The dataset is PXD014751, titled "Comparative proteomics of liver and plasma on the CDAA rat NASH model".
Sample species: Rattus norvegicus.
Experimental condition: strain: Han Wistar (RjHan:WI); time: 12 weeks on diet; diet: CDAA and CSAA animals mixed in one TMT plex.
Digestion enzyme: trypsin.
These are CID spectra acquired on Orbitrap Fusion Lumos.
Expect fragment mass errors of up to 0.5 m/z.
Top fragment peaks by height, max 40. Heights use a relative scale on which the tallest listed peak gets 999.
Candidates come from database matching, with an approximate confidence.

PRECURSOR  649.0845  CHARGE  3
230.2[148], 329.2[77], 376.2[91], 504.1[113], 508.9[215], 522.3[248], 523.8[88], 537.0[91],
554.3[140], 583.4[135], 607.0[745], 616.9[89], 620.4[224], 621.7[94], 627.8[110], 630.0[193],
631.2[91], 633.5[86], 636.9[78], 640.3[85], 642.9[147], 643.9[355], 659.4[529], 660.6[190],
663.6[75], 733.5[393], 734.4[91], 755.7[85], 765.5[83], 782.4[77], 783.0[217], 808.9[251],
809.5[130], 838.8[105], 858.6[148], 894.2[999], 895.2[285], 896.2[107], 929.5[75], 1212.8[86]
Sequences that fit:
1) (tmt)-VSGFIPVK(tmt)PSVK(tmt) (0.99)
Mods: a TMT 6/10/11-plex tag on the N-terminus, a TMT 6/10/11-plex tag on K8 and a TMT 6/10/11-plex tag on K12
Calculated mass: 1944.2381 Da
Precursor mass error: -3.3 ppm
Bonds covered: 7 of 11
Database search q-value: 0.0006
Neutral mass: 1944.232 Da
Peptide ends: one end was not made by the enzyme
Stretches of unproven order: G3-F4, P6-V7, P9-V11
Explained peaks:
m/z 607.0: y7²⁺
m/z 659.4: y4
m/z 733.5: b5
m/z 643.9: b8²⁺
m/z 808.9: y11²⁺
m/z 620.4: b4
m/z 508.9: y5²⁺
m/z 660.6: y4 M+1
m/z 376.2: y1
m/z 734.4: b5 M+1
m/z 1212.8: y7
m/z 765.5: y10²⁺
m/z 329.2: b1
m/z 929.5: b7
m/z 663.6: y8²⁺